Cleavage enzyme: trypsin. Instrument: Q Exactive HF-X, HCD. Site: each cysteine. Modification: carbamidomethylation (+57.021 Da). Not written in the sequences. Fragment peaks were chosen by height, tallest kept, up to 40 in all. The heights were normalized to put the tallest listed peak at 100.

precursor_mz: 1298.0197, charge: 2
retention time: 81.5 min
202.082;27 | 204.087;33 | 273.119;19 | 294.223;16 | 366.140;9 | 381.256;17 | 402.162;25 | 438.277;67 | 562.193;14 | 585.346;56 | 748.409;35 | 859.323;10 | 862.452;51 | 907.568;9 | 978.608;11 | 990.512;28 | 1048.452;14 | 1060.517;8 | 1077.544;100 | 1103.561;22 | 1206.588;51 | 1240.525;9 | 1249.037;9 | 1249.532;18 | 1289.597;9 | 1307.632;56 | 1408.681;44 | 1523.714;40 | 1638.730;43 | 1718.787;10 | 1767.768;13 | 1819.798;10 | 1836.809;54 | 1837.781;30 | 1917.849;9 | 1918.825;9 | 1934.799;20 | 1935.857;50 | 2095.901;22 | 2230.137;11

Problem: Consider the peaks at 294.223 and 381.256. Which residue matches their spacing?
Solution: Difference 87.033, in line with serine (S) (residue mass 87.032).

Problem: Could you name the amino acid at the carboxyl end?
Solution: That is arginine (R).

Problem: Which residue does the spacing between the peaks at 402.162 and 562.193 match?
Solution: Observed 160.031, residue mass 160.031, matched to cysteine (C) with carbamidomethylation.

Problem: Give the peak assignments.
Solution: 294.223 y2 +LR(+6.02); 381.256 y3 +S; 438.277 y4 +G; 585.346 y5 +F; 748.409 y6 +Y; 862.452 y7 +N; 990.512 y8 +Q; 1077.544 y9 +S; 1206.588 y10 +E; 1307.632 y11 +T; 1408.681 y12 +T; 1523.714 y13 +D; 1638.730 y14 +D; 1767.768 y15 +E; 202.082 b2 +NS; 273.119 b3 +A; 402.162 b4 +E; 562.193 b5 +C; 1060.517 y9-NH3; 1836.809 y16-H3PO4; 1935.857 y17-H3PO4; 2095.901 y18-H3PO4; 1048.452 y18-H3PO4++; 859.323 b8-H3PO4; 1249.037 p-H3PO4++; 1249.532 p-H3PO4++ isotope

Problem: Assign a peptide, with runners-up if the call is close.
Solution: NSAECVS(+79.97)EDDTTESQNYFGSLR(+6.02), confident